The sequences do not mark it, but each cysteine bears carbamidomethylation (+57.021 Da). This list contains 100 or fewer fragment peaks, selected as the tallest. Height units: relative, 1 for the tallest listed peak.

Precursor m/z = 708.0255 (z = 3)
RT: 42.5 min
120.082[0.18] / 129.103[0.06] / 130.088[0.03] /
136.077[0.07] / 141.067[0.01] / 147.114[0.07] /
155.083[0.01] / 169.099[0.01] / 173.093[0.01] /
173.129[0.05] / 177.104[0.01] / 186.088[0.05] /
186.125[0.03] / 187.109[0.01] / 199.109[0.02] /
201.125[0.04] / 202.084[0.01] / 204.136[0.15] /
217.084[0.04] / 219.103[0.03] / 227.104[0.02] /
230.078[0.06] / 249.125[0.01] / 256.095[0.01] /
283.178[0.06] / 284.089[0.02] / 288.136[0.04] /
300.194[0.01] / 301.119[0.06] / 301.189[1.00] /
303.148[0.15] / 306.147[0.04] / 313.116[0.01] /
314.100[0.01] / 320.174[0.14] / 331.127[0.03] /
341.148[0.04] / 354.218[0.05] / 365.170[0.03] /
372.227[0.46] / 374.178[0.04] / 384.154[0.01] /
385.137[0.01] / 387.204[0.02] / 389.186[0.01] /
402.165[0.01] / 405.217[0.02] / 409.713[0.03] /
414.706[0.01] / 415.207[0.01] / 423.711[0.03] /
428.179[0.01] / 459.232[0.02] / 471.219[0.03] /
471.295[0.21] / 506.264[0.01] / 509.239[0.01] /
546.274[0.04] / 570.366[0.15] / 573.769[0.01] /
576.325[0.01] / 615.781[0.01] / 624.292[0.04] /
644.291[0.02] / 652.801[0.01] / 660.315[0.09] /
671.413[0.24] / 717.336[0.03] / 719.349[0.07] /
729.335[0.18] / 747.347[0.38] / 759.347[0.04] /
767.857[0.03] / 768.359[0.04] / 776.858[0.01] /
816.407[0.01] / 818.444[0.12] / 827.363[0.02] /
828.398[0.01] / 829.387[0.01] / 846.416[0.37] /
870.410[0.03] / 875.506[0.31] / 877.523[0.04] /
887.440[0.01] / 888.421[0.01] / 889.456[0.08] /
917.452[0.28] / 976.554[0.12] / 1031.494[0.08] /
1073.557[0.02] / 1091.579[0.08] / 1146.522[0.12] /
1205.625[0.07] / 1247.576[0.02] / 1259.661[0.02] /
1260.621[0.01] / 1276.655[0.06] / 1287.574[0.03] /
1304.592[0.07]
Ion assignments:
immonium F	120.082
y1-H2O	129.103
y1-NH3	130.088
immonium Y	136.077
y1	147.114
int PG	155.083
int AP	169.099
int TV-CO	173.129
int AN	186.088
y2-H2O	186.125
y2-NH3	187.109
int PE-CO	199.109
int TV	201.125
int NS	202.084
y2	204.136
int DT	217.084
int PE	227.104
int ND	230.078
int FT	249.125
y3-H2O	283.178
int TGF-H2O	288.136
int TVV	300.194
int AND	301.119
y3	301.189
b2-NH3	303.148
int TGF	306.147
int ENS-H2O	313.116
b2	320.174
int ENS	331.127
int PEN	341.148
y4-H2O	354.218
b6-H2O²⁺	365.170
y4	372.227
b6²⁺	374.178
int ANDT	402.165
int GFTV	405.217
b7-H2O²⁺	414.706
b7-H2O²⁺ 13C	415.207
b7²⁺	423.711
int PENS	428.179
b8²⁺	459.232
y5	471.295
b4	546.274
y6	570.366
b10²⁺	573.769
b11-NH3²⁺	615.781
b11²⁺	624.292
b12-NH3²⁺	644.291
b12²⁺	652.801
b5	660.315
y7	671.413
b13-H2O²⁺	717.336
a6	719.349
b6-H2O	729.335
b6	747.347
b14-H2O²⁺	767.857
b14-H2O²⁺ 13C	768.359
b14²⁺	776.858
b7-H2O	828.398
b7-NH3	829.387
b7	846.416
y9	875.506
a8	889.456
b8	917.452
y10	976.554
b9	1031.494
y11	1091.579
b10	1146.522
y12	1205.625
b11	1247.576
y13	1276.655
b12-NH3	1287.574
b12	1304.592
Hits:
#1 YRPENSVANDTGFTVVAPGK, 0.99
Mods: none; Formula: C93H144N26O31; Precursor error: +2.6 ppm; Explained intensity: 91%; Backbone bonds with an ion: 17 of 19; Protein match: Cathepsin L2 (CTSV, O60911); Position in protein: 213-232; Taxon: Homo sapiens; Order taken from the database: Y1-R2, P3-E4

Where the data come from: The specimen is from Homo sapiens. Proteolytic enzyme: trypsin. The method of fragmentation was HCD.